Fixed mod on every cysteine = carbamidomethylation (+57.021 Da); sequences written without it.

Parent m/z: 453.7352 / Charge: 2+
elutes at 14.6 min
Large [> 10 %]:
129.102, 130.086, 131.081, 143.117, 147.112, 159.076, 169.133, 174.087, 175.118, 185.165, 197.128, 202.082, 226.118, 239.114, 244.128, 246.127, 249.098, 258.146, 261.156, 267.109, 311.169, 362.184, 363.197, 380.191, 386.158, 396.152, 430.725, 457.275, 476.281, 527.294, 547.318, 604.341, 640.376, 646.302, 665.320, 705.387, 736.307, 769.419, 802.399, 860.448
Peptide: NSTGALSTR
ID confidence: confident, 99%
Lower-ranked matches: none in contention
Precursor mass error: -0.9 ppm
Bonds covered: 6 of 8
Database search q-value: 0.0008
Source protein: Phosphatidylcholine translocator ABCB4 (Abcb4, P21440)
Position in protein: 805-813
Order not fixed by the main ion series: N1-S2, S7-T8
Annotation:
175.118,y_1 +R
363.197,y_3 +ST
476.281,y_4 +L
547.318,y_5 +A
604.341,y_6 +G
705.387,y_7 +T
202.082,b_2 +NS
174.087,a_2

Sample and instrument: Sample: Mus musculus. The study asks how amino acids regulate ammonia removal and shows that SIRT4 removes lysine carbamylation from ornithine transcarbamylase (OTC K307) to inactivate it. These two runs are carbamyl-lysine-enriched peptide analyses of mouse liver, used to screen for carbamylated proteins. Sample conditions: material: liver; extract: carbamyl-lysine peptide immunoenrichment. Proteins were digested with trypsin. The measurements used Orbitrap Fusion Lumos as the mass spectrometer and HCD for fragmentation.